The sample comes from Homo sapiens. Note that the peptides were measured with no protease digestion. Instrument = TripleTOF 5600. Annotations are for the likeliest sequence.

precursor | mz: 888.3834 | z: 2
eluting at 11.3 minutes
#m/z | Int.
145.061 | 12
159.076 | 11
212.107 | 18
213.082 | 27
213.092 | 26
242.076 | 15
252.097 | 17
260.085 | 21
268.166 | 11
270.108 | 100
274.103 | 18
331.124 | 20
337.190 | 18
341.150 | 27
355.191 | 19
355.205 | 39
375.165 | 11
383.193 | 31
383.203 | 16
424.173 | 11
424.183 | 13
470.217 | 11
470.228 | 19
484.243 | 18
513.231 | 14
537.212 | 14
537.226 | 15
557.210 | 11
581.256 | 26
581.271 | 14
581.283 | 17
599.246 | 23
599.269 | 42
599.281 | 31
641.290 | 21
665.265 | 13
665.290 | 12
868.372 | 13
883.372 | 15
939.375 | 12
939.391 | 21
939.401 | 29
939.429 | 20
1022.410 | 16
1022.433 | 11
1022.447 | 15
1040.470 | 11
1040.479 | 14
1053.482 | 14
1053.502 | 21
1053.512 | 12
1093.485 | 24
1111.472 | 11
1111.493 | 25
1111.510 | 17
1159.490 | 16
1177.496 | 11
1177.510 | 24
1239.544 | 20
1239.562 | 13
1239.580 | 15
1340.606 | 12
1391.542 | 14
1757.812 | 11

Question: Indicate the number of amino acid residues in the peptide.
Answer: It has 19 residues.

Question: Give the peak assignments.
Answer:
m/z 537.21: y6
m/z 665.27: y7 +Q
m/z 1177.50: y13
m/z 270.11: b3 +DPG
m/z 383.19: b4 +I
m/z 470.23: b5 +S
m/z 599.27: b6 +E
m/z 868.37: b9 +PDG
m/z 939.40: b10 +A
m/z 1040.47: b11 +T
m/z 1111.49: b12 +A
m/z 1239.54: b13 +Q
m/z 1340.61: b14 +T
m/z 145.06: y2-H2O
m/z 260.09: y3-H2O
m/z 331.12: y4-H2O
m/z 1159.49: y13-H2O
m/z 252.10: b3-H2O
m/z 581.26: b6-H2O
m/z 1022.45: b11-H2O
m/z 1093.49: b12-H2O
m/z 159.08: int SA
m/z 268.17: int PGI
m/z 274.10: int SAD
m/z 484.24: int PGISE
m/z 513.23: int PDGATA

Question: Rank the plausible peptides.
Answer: DPGISEPDGATAQTSADGS (confidence 99%)